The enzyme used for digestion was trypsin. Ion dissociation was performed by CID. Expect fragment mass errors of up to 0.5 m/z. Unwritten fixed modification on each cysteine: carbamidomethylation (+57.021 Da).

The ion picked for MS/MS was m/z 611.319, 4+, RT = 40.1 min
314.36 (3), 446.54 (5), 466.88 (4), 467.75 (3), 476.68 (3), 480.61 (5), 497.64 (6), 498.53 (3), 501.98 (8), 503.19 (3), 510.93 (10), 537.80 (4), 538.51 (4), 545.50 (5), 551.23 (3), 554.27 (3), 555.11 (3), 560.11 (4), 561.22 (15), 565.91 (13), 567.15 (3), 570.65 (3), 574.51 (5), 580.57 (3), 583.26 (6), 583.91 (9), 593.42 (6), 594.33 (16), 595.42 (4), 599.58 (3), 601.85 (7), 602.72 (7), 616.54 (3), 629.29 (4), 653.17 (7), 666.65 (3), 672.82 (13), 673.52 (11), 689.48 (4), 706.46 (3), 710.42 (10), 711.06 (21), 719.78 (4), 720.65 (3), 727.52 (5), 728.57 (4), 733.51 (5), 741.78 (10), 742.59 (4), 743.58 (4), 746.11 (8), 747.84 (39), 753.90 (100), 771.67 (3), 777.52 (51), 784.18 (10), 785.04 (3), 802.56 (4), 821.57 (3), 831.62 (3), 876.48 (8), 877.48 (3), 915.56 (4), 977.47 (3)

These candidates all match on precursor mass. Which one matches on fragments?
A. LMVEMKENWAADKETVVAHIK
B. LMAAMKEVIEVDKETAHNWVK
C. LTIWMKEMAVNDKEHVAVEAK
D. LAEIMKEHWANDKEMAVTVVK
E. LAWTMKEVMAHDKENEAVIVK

LAEIMKEHWANDKEMAVTVVK, listed as D. Matching b and y ions: 8 for A, 5 for B, 9 for C, 22 for D and 7 for E.

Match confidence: 99%
Interpreted peaks: {"y5": 545.50, "b14^3": 565.91, "y6": 616.54, "y17^3": 672.82, "y18^3": 710.42, "b12-18^2": 711.06, "y13^2": 746.11, "y20^3": 777.52, "b13^2": 784.18, "y8": 876.48, "y8+i": 877.48}